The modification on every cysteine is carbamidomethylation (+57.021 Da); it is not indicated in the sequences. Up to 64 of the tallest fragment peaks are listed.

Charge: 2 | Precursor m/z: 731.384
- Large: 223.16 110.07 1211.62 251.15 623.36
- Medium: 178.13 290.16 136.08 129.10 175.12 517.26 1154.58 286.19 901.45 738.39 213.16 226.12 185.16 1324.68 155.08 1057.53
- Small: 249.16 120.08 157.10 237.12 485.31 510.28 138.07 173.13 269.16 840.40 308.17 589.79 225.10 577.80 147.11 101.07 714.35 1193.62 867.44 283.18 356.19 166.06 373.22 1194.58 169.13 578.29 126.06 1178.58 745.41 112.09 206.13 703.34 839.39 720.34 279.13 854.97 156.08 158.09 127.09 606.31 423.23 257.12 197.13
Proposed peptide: HIGPGVYDIHSPR[Methyl] 35% or another sequence or form 65%
Fragment matches: 223.16 (a2+) | 110.07 (immonium H) | 1211.62 (y11+) | 251.15 (b2+) | 623.36 (y5+) | 290.16 (b3-H2O+) | 136.08 (immonium Y) | 129.10 (internal-GV-CO) | 1154.58 (y10+) | 286.19 (y2+) | 901.45 (y7+) | 738.39 (y6+) | 1324.68 (y12+) | 155.08 (internal-GP) | 1057.53 (y9+) | 157.10 (internal-GV) | 510.28 (y4+) | 269.16 (y2-NH3+) | 308.17 (b3+) | 225.10 (internal-HS) | 577.80 (y10++) | 1193.62 (y11-H2O+) | 356.19 (y3-NH3+) | 373.22 (y3+) | 1194.58 (y11-NH3+) | 839.39 (b8+) | 127.09 (internal-GP-CO) | 606.31 (y11++)

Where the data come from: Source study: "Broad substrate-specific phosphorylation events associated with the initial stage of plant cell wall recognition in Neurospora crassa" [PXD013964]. The sample was taken from Neurospora crassa. Recorded for this sample: strain: FGSC 2489; genotype: wild type; medium: Vogel's salts, pre-grown on 2% sucrose; treatment: D-galacturonic acid + L-rhamnose; dose: 1 mM each; time: 2 minute. The proteins were cleaved with trypsin. Which instrument? Q Exactive.